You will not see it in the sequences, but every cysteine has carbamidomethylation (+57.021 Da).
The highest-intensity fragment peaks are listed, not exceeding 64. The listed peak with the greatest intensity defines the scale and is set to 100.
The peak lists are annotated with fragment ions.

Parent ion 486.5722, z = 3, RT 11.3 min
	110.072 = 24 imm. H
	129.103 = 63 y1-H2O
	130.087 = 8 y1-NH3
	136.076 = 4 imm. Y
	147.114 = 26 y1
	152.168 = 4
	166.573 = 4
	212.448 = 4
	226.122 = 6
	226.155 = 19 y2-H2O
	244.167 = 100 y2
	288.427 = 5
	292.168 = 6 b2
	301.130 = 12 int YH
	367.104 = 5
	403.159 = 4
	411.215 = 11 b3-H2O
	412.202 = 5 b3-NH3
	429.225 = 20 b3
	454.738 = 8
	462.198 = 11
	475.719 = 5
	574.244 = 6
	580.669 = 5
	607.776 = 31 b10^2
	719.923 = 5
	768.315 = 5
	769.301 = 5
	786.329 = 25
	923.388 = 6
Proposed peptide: KYHPDTNKDDPK, 90%
Elemental formula: C63H96N18O22 | Monoisotopic mass: 1456.6947 Da | Precursor mass error: +0.1 ppm | Explained intensity: 75% | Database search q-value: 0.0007

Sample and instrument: The analysed material came from Mus musculus. Proximity labelling study identifying proteins near mitofusin 2: biotinylated proteins from mouse B16F10 melanoma cells stably expressing TurboID-MFN2 were enriched on streptavidin beads and analysed by proteomics. The sample: strain: B16F10; material: cells; genotype: stable expression of TurboID-MFN2; extract: streptavidin pull-down of biotinylated proteins. The protease used was trypsin. The instrument was Q Exactive, and the fragmentation method was HCD.